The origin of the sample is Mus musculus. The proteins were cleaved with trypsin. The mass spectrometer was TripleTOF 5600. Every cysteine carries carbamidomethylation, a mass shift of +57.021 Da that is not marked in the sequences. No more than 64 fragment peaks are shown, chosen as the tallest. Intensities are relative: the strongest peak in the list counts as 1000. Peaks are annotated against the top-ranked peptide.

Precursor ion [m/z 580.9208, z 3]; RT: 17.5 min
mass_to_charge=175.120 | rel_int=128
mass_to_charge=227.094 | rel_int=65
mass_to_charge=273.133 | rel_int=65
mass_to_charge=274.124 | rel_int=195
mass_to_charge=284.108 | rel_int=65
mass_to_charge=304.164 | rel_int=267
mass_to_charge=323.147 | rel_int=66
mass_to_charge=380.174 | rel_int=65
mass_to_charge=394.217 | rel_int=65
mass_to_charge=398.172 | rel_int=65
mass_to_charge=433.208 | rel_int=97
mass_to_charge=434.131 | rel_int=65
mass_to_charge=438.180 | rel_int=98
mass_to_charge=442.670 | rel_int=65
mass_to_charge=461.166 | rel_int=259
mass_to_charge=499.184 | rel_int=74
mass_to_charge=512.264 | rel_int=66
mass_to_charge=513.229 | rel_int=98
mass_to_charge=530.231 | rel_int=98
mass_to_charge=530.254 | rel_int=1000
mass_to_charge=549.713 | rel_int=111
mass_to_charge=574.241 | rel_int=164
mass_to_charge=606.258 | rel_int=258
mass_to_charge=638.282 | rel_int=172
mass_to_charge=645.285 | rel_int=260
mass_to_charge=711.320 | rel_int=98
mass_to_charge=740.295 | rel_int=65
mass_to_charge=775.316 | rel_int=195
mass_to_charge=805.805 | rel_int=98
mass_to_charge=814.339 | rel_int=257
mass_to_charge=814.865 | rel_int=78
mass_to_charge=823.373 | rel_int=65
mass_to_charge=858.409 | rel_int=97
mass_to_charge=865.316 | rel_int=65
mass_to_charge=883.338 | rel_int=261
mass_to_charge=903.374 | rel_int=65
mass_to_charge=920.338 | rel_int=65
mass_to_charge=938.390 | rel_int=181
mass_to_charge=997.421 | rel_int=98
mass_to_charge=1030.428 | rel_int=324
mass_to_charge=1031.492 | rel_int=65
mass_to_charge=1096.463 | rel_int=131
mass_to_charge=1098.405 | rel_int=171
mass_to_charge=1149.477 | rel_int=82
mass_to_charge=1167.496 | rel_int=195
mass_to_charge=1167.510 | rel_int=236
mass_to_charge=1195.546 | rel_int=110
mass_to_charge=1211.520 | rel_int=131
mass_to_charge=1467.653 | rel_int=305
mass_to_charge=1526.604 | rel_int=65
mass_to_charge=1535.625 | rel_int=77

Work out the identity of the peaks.
175.120 y1 +R | 304.164 y2 +E | 433.208 y3 +E | 530.254 y4 +P | 645.285 y5 +D | 323.147 y5 2+ | 858.409 y7 +NV | 1030.428 y9 +GD | 1167.496 y10 +H | 1467.653 y12 +YH | 814.339 y13 2+ +C | 274.124 b2 +IC | 574.241 b4 +YH | 883.338 b7 +HGD | 1096.463 b9 +NV | 606.258 b10 2+ +D | 513.229 y4-NH3 | 1149.477 y10-H2O | 805.805 y13-NH3 2+ | 775.316 b13-NH3 2+

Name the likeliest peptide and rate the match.
  ICYHHGDNVDPEER	99%